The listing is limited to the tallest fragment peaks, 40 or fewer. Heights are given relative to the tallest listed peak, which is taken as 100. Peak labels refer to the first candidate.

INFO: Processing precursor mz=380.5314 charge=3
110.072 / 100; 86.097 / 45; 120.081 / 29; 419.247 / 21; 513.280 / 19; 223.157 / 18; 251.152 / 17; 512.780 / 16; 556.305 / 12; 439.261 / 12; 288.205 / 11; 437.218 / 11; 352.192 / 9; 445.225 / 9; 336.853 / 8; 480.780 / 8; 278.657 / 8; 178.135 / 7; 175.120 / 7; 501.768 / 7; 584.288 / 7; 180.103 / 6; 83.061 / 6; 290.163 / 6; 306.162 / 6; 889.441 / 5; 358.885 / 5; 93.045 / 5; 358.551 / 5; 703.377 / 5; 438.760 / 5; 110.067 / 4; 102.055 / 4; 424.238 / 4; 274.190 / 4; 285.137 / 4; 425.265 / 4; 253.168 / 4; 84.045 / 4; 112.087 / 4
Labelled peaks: imm. E-H2O at 84.045 | imm. L/I at 86.097 | imm. E at 102.055 | imm. H at 110.072 | imm. R-NH3 at 112.087 | imm. F at 120.081 | a2 at 223.157 | b2 at 251.152 | y4²⁺ at 278.657 | int. FH at 285.137 | b3-H2O at 290.163 | y2 at 306.162 | y5²⁺ at 352.192 | y3 at 419.247 | b4 at 437.218 | y7²⁺ at 445.225 | y8²⁺ at 501.768 | y4 at 556.305 | b5 at 584.288 | y5 at 703.377 | y7 at 889.441
Leading candidate: HLGEFHIRM
Probability: 0.99
Alternatives: n/a
Elemental formula: C51H78N16O12S; Share of listed intensity explained: 70%; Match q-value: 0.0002; Source protein: RIPOR family member 3 (RIPOR3, Q96MK2); Organism: Homo sapiens; Order not shown by the fragments: G3-E4, R8-M9

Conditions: The specimen is from Homo sapiens. The sample: run type: fraction series; strain: SK-N-MC expressing HLA-A*02:01; material: cells; health: Ewing sarcoma; treatment: interferon gamma; dose: 100 IU/mL; time: 24 h; extract: HLA class I peptides (bb7.2 immunoprecipitation); fraction: 3. No protease was added before measurement. Instrument: Orbitrap Fusion (fragmentation by HCD).